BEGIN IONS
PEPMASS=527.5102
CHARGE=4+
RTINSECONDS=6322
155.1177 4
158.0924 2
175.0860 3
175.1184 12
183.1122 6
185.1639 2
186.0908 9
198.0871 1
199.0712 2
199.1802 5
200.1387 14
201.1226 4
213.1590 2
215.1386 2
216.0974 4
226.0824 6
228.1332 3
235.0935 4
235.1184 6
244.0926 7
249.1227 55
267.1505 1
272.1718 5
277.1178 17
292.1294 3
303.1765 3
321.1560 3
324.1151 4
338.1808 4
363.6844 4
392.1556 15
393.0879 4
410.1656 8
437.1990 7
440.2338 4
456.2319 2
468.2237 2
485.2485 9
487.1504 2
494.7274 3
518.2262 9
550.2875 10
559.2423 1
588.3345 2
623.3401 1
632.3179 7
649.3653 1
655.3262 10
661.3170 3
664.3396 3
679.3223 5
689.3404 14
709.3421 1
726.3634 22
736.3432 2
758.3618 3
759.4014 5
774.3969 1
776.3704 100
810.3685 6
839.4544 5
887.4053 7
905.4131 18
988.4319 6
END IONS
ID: NLPHTTLVNEC[Methylthio]IAQSHQR (0.99)
Calculated mass: 2106.0099 Da
Measured neutral mass: 2106.012 Da
Fragment assignments: 158.09 is y1-17 | 175.12 is y1 | 200.14 is a2 | 228.13 is b2 | 303.18 is y2 | 363.68 is y6^2+ | 393.09 is internal NEC[Methylthio] | 440.23 is y3 | 494.73 is y8^2+ | 559.24 is y9^2+ | 649.37 is internal PHTTLV | 655.33 is y5 | 664.34 is b6 | 709.34 is y6-17 | 726.36 is y6 | 759.40 is b7-18 | 839.45 is y7 | 988.43 is y8

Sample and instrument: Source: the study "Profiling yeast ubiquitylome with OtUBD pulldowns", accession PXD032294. The biological source of the sample is Saccharomyces cerevisiae. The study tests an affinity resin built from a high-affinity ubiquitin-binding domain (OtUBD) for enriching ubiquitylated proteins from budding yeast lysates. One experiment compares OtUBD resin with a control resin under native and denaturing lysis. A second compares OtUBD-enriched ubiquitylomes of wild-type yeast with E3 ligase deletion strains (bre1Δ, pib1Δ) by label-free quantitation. Recorded for this sample: material: whole cell lysate, affinity pulldown eluate; medium: YPD; time: mid-exponential phase. Proteins were cut into peptides with trypsin. Instrument for these spectra: Q Exactive.